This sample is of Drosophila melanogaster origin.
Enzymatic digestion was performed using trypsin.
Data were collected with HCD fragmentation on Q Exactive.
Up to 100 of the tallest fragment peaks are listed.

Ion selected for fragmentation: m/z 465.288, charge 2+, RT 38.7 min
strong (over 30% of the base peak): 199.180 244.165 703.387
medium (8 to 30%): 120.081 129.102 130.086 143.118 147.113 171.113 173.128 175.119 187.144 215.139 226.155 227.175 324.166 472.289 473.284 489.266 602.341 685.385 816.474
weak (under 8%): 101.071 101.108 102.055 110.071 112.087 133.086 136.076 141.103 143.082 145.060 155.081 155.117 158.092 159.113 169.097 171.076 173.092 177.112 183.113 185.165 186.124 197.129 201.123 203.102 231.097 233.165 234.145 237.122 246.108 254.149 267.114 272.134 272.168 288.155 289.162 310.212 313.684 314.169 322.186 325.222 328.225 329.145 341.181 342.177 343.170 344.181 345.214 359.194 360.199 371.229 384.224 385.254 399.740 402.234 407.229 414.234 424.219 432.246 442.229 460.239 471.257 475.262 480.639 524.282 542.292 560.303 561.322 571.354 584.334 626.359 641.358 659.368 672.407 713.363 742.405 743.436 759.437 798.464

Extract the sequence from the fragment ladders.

Precursor (2+) at m/z 465.288: neutral mass 928.561 Da.

y-ion ladder, read starting at the C-terminus, from H2O plus a proton (19.018):
y1 147.113: +128.095 = K
y2 244.165: +97.052 = P
y3 345.214: +101.049 = T
y4 402.234: +57.020 = G
y5 489.266: +87.032 = S
y(n) 816.474: +327.208 = unidentified residues
Going from the last y ion to the whole peptide (MH+): 113.09 = L/I

Stepping through the b ions from the N-terminus, beginning from a proton (1.007):
b2 227.175: +226.168 = maybe L/I + L/I
b3 328.225: +101.050 = T

Joining the ladders at b 227.175 and y 816.474: 113.07 = L/I
Joining the ladders at b 328.225 and y 489.266: 113.08 = L/I

Peptide matched to the spectrum: IITISGTPK, computed mass 928.559 Da. Note that the steps do not separate L from I.

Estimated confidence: very high
Annotation:
101.108  imm. K
129.102  y1-H2O
130.086  y1-NH3
145.060  internal-SG
147.113  y1
173.128  internal-IS-CO
183.113  internal-IS-H2O
187.144  internal-IT-CO
197.129  internal-IT-H2O
199.180  a2
201.123  internal-IS
215.139  internal-IT
226.155  y2-H2O
227.175  b2
244.165  y2
246.108  internal-SGT
310.212  b3-H2O
328.225  b3
345.214  y3
359.194  internal-TISG
384.224  y4-H2O
399.740  y8-H2O++
402.234  y4
471.257  y5-H2O
489.266  y5
584.334  y6-H2O
685.385  y7-H2O
798.464  y8-H2O
816.474  y8